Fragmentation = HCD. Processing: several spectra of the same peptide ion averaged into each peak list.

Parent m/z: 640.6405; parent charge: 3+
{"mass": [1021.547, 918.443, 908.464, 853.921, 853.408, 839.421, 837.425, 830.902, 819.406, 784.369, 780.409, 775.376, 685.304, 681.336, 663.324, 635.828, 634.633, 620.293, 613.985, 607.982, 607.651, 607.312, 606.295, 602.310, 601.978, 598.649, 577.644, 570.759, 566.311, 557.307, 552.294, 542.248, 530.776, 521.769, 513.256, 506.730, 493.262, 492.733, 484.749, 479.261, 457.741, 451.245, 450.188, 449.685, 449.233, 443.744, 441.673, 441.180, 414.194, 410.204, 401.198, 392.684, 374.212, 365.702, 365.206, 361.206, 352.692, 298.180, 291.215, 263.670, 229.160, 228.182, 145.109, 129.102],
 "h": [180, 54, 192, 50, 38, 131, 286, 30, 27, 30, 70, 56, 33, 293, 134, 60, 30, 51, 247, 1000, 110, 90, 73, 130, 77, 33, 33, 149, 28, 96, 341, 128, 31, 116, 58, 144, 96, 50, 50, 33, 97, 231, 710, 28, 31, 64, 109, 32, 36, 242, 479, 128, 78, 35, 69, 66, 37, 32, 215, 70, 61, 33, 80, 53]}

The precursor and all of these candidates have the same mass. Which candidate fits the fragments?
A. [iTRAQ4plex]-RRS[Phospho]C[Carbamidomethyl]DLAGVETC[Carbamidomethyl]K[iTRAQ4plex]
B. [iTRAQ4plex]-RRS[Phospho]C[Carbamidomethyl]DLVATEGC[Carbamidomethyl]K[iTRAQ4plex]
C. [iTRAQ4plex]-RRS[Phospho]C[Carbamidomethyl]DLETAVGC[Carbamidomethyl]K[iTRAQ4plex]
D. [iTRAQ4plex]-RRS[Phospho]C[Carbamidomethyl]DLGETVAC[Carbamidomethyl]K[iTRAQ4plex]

Result: A, [iTRAQ4plex]-RRS[Phospho]C[Carbamidomethyl]DLAGVETC[Carbamidomethyl]K[iTRAQ4plex]. Matched fragment ions of the b and y series: 14 for A, 9 for B, 10 for C and 9 for D.

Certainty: confident
Identified fragments: 291.215 y1, 451.245 y2, 552.294 y3, 681.336 y4, 780.409 y5, 837.425 y6, 908.464 y7, 1021.547 y8, 229.160 b2^2+, 450.188 b5^2+, 506.730 b6^2+, 542.248 b7^2+, 570.759 b8^2+, 620.293 b9^2+, 663.324 y4-H2O, 606.295 b3-H2O, 263.670 b3-H3PO4^2+, 401.198 b5-H3PO4^2+, 441.180 b5-H2O^2+, 441.673 b5-NH3^2+, 457.741 b6-H3PO4^2+, 493.262 b7-H3PO4^2+, 521.769 b8-H3PO4^2+, 635.828 b10-H3PO4^2+, 607.982 precursor-H3PO4^3+, 634.633 precursor-H2O^3+, 145.109 intact tag